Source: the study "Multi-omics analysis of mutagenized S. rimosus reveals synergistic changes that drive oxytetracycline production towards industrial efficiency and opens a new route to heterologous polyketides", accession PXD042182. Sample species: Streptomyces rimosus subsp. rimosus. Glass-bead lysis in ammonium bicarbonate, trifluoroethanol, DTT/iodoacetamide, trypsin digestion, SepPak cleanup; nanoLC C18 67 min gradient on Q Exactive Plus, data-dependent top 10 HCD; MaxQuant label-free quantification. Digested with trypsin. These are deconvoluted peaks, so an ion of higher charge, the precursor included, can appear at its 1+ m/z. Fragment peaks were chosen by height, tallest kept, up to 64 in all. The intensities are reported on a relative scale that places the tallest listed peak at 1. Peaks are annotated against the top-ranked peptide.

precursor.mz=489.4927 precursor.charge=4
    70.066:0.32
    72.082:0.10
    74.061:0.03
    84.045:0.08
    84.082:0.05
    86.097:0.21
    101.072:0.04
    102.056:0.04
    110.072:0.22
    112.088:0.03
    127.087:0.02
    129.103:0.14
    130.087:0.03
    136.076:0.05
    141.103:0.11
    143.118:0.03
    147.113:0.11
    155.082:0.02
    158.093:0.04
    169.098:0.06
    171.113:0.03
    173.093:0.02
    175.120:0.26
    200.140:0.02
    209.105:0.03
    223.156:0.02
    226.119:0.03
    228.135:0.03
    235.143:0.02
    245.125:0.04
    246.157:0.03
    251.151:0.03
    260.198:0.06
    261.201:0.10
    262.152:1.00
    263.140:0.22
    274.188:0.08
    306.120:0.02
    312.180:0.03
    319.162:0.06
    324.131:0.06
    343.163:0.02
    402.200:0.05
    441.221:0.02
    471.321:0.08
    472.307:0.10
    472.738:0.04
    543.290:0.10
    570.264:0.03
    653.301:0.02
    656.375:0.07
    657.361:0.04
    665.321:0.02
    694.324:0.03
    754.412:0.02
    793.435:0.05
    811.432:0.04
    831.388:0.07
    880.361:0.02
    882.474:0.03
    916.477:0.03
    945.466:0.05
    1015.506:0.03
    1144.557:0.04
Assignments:
y1 +R 175.120
y2 +H 312.180
y3 +E 441.221
y4 +E 570.264
b6 694.324
b7 +H 831.388
b8++ +L 472.738
b9 +A 1015.506
b10 +E 1144.557
y1-NH3 158.093
imm(E-H2O) 84.045
imm(L/I) 86.097
imm(Q) 101.072
imm(E) 102.056
imm(H) 110.072
imm(R-NH3) 112.088
Assignment: AREEHAHLAEQIEEHR [0.99]
Modified residues: none; Cleavages seen: 9 of 15; Species: Streptomyces rimosus; Precursor neutral mass: 1953.942 Da